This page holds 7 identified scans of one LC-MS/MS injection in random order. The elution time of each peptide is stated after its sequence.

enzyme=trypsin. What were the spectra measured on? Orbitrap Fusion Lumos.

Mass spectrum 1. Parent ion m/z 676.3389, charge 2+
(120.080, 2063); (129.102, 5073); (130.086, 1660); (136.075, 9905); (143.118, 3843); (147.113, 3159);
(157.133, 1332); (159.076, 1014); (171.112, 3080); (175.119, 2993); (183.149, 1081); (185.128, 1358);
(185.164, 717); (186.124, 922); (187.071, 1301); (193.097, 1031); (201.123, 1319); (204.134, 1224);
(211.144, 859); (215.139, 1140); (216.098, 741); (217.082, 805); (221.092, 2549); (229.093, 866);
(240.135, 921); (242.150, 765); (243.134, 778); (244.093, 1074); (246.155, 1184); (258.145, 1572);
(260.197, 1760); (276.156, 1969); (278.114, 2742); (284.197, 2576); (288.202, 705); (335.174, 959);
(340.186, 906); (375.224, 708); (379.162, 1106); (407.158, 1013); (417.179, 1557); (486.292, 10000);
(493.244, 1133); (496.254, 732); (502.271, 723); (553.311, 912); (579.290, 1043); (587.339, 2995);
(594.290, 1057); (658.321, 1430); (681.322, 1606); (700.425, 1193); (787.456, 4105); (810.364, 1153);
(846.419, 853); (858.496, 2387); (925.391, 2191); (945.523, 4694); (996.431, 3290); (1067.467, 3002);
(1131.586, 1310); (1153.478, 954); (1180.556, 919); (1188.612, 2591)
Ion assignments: y1-H2O+ at 129.102 | y1-NH3+ at 130.086 | imm. Y at 136.075 | y1+ at 147.113 | internal SA at 159.076 | internal PL-CO at 183.149 | internal GE at 187.071 | a2+ at 193.097 | internal SI at 201.123 | internal PL at 211.144 | internal IT at 215.139 | internal ES at 217.082 | b2+ at 221.092 | internal LE at 243.134 | internal GGE at 244.093 | y2-H2O+ at 258.145 | y2+ at 276.156 | b3+ at 278.114 | internal PLE at 340.186 | a4+ at 379.162 | b4+ at 407.158 | y4+ at 486.292 | y5+ at 587.339 | y6+ at 700.425 | y7+ at 787.456 | y8+ at 858.496 | y9+ at 945.523 | y11+ at 1131.586 | y12+ at 1188.612
Top candidate: YGGESASITPLEK
Confidence in the match: 99%
Recorded at 34.3 min

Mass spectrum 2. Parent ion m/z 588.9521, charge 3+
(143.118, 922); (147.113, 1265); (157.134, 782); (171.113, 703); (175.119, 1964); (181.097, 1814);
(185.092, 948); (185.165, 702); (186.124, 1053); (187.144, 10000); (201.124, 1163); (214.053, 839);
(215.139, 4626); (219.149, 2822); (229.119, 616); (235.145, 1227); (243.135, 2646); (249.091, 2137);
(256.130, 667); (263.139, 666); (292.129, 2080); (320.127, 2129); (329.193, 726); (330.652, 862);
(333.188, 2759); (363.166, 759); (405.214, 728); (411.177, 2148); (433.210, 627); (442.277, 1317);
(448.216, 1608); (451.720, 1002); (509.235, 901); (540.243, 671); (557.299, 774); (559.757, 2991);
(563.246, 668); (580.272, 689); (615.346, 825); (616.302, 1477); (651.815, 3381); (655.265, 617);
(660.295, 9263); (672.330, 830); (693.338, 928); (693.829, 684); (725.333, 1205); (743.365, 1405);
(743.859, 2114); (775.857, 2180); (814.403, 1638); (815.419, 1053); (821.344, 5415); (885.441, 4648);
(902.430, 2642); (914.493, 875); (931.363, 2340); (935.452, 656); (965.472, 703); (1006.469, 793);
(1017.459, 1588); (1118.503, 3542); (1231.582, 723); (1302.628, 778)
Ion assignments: y1+ at 175.119 | internal GK at 186.124 | a2+ at 187.144 | b2+ at 215.139 | internal TM(ox) at 249.091 | internal TM(ox)A at 320.127 | y6++ at 330.652 | y3+ at 333.188 | internal LTM(ox)A at 433.210 | y4+ at 448.216 | y9++ at 451.720 | y10++ at 509.235 | y11++ at 559.757 | y5+ at 563.246 | y12++ at 616.302 | y13++ at 651.815 | y6+ at 660.295 | y14-CH4SO++ at 693.338 | y14++ at 725.333 | y15-CH4SO++ at 743.859 | y15++ at 775.857 | y9+ at 902.430 | y10+ at 1017.459 | y11+ at 1118.503 | y12+ at 1231.582 | y13+ at 1302.628
Top candidate: TLTM(ox)AITDGGKPDN(deam)TGR
Confidence in the match: 99%
Recorded at 29.4 min

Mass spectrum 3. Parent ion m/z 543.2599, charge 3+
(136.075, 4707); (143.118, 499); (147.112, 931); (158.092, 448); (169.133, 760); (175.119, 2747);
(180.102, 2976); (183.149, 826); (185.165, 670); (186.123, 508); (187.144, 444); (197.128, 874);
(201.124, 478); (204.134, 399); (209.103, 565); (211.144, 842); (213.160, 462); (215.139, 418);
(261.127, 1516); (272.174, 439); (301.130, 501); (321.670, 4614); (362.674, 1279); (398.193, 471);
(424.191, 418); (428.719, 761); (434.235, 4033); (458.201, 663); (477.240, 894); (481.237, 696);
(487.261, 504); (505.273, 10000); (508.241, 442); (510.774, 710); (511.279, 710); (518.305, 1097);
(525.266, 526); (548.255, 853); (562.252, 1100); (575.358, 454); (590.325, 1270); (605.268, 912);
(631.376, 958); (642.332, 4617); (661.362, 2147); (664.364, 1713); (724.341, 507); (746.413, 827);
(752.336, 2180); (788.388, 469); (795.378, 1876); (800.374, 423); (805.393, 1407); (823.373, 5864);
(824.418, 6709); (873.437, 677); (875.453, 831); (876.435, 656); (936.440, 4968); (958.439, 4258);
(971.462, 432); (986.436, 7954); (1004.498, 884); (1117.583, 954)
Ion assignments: imm. Y at 136.075 | y1-NH3+ at 158.092 | y1+ at 175.119 | internal HA at 209.103 | internal YH at 301.130 | y6++ at 321.670 | y4+ at 434.235 | b4+ at 458.201 | y12+++ at 481.237 | y5-H2O+ at 487.261 | y5+ at 505.273 | b9++ at 562.252 | b5+ at 605.268 | y6+ at 642.332 | a6+ at 724.341 | b6+ at 752.336 | a7+ at 795.378 | y7+ at 805.393 | b7+ at 823.373 | y8+ at 876.435 | a8+ at 958.439 | b8+ at 986.436
Top candidate: ADRN(deam)FFAYHASTAR
Confidence in the match: 95%
Recorded at 30.2 min

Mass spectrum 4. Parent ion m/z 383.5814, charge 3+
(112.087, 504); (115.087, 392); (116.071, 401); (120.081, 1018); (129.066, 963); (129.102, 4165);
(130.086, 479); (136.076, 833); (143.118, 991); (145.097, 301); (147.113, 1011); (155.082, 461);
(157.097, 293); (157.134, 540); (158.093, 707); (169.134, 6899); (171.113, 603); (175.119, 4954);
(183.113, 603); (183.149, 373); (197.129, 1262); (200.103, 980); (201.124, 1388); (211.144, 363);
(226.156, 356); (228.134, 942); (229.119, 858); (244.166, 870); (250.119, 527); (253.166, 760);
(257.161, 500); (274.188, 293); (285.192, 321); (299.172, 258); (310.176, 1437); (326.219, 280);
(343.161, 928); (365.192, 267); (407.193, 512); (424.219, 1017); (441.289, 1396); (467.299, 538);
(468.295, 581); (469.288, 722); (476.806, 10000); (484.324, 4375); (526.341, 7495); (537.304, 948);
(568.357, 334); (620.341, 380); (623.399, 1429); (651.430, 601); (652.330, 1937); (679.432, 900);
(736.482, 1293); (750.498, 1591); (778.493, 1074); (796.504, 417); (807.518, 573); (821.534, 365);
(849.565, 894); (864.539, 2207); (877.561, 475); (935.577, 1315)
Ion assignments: imm. R-NH3 at 112.087 | internal AG at 129.066 | internal VA-CO at 143.118 | y1-NH3+ at 158.093 | a2+ at 169.134 | internal VA at 171.113 | y1+ at 175.119 | internal PI-CO at 183.149 | b2+ at 197.129 | internal AGA at 200.103 | internal PI at 211.144 | internal VAG at 228.134 | y2-NH3+ at 257.161 | y2+ at 274.188 | internal VAGA at 299.172 | y8++ at 441.289 | y4-NH3+ at 467.299 | y9-NH3++ at 468.295 | y9++ at 476.806 | y4+ at 484.324 | y10++ at 526.341 | y5-NH3+ at 623.399 | y6-NH3+ at 736.482 | y7-NH3+ at 807.518 | y8-NH3+ at 864.539 | y9-NH3+ at 935.577
Top candidate: PVAGALRPIVR
Confidence in the match: 99%
Recorded at 29.8 min

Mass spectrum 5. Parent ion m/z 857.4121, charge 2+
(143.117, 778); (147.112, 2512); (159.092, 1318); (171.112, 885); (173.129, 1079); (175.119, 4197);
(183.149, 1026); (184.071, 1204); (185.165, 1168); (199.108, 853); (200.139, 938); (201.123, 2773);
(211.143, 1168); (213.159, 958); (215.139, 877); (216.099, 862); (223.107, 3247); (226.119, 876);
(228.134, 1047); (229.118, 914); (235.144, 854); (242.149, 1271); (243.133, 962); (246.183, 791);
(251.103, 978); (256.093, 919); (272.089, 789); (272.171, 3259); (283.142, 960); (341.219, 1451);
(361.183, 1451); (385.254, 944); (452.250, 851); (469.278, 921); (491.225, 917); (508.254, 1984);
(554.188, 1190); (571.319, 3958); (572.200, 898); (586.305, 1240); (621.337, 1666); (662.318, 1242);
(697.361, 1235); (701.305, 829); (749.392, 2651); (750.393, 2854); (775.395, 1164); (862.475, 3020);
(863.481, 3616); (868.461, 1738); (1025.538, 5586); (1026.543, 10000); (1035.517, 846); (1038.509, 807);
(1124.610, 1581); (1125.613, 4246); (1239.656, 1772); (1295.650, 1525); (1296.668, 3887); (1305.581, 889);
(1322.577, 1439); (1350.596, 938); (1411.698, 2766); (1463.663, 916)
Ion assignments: y1+ at 175.119 | b3-H2O+ at 184.071 | y3+ at 361.183 | y4-NH3+ at 491.225 | y4+ at 508.254 | b7-H2O+ at 572.200 | y5+ at 621.337 | y6+ at 749.392 | y7+ at 862.475 | y8+ at 1025.538 | y9+ at 1124.610 | y10+ at 1239.656 | y11+ at 1296.668 | y12+ at 1411.698
Top candidate: GSGTDGN(deam)VYIQLFGER
Confidence in the match: 98%
Recorded at 54.0 min

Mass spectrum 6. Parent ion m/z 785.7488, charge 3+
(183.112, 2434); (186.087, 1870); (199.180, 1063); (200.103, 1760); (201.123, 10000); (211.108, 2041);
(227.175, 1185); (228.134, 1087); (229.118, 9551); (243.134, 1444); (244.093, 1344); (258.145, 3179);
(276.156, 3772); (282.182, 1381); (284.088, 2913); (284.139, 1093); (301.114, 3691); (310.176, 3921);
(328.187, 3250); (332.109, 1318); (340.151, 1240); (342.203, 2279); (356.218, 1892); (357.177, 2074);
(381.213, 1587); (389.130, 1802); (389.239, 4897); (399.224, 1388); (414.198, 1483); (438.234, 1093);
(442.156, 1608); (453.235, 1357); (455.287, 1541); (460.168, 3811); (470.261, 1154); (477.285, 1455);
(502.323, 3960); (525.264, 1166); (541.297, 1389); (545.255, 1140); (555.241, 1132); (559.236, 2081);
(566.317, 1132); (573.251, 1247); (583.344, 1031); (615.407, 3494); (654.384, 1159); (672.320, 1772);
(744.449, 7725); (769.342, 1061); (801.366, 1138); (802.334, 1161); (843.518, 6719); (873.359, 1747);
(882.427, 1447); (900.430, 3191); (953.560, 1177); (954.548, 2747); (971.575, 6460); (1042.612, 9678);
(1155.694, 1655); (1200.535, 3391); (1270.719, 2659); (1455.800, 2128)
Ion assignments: internal GQ at 186.087 | internal LL-CO at 199.180 | internal AQ at 200.103 | a2+ at 201.123 | b2-H2O+ at 211.108 | internal LL at 227.175 | internal QV at 228.134 | b2+ at 229.118 | internal EL at 243.134 | internal QD at 244.093 | y2-H2O+ at 258.145 | y2+ at 276.156 | internal GQD at 301.114 | b3-H2O+ at 310.176 | b3+ at 328.187 | internal SQ(deam)D at 332.109 | internal VEL at 342.203 | internal ELL at 356.218 | internal QDL at 357.177 | b4-H2O+ at 381.213 | internal GSQ(deam)D at 389.130 | y3+ at 389.239 | b4+ at 399.224 | internal DIGQ at 414.198 | b5-H2O+ at 438.234 | internal VELL at 455.287 | internal QVEL at 470.261 | y8-H2O++ at 477.285 | y4+ at 502.323 | b6-H2O+ at 525.264 | y5+ at 615.407 | b7+ at 672.320 | y6+ at 744.449 | b8-H2O+ at 769.342 | y7+ at 843.518 | b9-H2O+ at 882.427 | b9+ at 900.430 | y8-H2O+ at 953.560 | y8-NH3+ at 954.548 | y8+ at 971.575 | y9+ at 1042.612 | y10+ at 1155.694 | b12+ at 1200.535 | y11+ at 1270.719 | y13+ at 1455.800
Top candidate: EVVAGSQ(deam)DIGQDLAQVELLIEK
Confidence in the match: 98%
Recorded at 69.9 min

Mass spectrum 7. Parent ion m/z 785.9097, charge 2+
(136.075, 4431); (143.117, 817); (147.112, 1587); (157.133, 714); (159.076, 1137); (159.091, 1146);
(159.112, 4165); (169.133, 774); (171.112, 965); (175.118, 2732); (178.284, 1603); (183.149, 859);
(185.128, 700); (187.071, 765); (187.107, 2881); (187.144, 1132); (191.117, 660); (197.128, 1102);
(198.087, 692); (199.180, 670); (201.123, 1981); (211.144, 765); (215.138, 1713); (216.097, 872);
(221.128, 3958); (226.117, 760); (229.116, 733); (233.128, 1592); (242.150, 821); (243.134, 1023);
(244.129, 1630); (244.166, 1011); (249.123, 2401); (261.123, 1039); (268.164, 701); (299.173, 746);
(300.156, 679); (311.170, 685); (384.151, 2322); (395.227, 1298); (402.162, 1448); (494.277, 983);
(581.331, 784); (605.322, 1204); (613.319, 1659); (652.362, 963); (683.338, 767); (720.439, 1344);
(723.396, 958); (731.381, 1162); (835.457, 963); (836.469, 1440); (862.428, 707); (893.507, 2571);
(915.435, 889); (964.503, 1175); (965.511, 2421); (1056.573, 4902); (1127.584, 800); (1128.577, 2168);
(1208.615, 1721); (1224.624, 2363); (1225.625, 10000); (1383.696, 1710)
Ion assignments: imm. Y at 136.075 | y1+ at 147.112 | a2+ at 159.076 | b2+ at 187.071 | internal GLA at 242.150 | b4-H2O+ at 384.151 | y3+ at 395.227 | b4+ at 402.162 | y5+ at 581.331 | y6+ at 652.362 | y7+ at 723.396 | y9+ at 893.507 | y10+ at 1056.573
Top candidate: AN(deam)NTIYGLAASVFTK
Confidence in the match: 95%
Recorded at 62.4 min